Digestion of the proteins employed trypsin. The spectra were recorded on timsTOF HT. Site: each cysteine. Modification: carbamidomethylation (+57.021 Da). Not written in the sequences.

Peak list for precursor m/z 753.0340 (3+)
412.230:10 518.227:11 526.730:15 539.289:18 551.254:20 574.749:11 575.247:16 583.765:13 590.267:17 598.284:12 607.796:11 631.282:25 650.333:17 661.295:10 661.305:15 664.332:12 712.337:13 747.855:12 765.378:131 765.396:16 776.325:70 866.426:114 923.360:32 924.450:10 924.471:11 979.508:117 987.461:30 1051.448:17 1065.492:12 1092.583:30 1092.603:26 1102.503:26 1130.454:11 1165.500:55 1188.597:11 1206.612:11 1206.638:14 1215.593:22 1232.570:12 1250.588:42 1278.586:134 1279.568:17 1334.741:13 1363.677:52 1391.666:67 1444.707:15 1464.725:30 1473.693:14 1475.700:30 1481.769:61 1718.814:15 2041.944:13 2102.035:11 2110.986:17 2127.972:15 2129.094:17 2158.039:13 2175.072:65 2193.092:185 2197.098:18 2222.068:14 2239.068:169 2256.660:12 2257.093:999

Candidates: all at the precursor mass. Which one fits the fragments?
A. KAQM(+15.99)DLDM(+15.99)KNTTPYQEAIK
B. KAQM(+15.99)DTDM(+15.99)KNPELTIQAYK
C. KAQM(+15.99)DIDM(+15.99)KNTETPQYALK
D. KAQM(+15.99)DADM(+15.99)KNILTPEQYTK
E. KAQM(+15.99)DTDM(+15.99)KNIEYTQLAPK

The answer is D.

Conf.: 0.99
Annotated peaks:
518.227: int PEQY
539.289: y(4)
590.267: b(5)
631.282: b(11)-NH3²⁺
661.295: b(6)
765.378: y(6)
776.325: b(7)
866.426: y(7)
923.360: b(8)
979.508: y(8)
987.461: b(9)-CH4SO
1051.448: b(9)
1092.603: y(9)
1165.500: b(10)
1206.638: y(10)
1250.588: a(11)
1278.586: b(11)
1334.741: y(11)
1363.677: a(12)
1391.666: b(12)
1475.700: b(13)-NH3
1481.769: y(12)
1718.814: b(15)
2110.986: b(18)
2257.093: prec